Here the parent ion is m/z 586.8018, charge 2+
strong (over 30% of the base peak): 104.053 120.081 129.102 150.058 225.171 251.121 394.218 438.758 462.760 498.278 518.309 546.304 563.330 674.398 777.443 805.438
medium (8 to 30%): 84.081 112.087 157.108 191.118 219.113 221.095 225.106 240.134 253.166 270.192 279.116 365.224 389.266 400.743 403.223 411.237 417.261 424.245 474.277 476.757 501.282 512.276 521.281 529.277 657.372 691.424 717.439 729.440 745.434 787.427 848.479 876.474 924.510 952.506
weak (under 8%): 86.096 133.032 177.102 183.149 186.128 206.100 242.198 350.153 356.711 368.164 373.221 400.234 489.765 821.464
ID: RIFEKMFAM - 99%
Molecular formula: C54H85N13O12S2; Monoisotopic mass: 1171.5882 Da; Error: +0.7 ppm; Bond coverage: 7 of 8; Stretches of unproven order: R1-I2
Annotation: 120.08: imm F, 546.30: b4, 674.40: b5, 394.22: b6-H2O²⁺, 805.44: b6, 150.06: y1, 518.31: a4, 777.44: a6, 104.05: imm M, 251.12: int(MF-CO), 221.10: y2, 84.08: imm K-NH3, 476.76: b7²⁺, 657.37: b5-NH3, 924.51: a7, 219.11: int(FA), 191.12: int(FA-CO), 417.26: b3, 952.51: b7, 512.28: b8²⁺, 253.17: b2-NH3, 403.22: b6²⁺, 529.28: b4-NH3, 279.12: int(MF), 270.19: b2, 787.43: b6-H2O, 389.27: a3, 112.09: imm R-NH3, 368.16: y3, 242.20: a2, 86.10: imm L/I, 350.15: y3-H2O, 400.23: b3-NH3

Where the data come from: organism=Homo sapiens. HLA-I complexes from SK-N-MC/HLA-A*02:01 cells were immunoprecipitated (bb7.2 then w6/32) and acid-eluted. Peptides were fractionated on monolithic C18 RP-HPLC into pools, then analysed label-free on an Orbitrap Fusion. No protease was added before measurement. How were the spectra acquired? On Orbitrap Fusion, using HCD.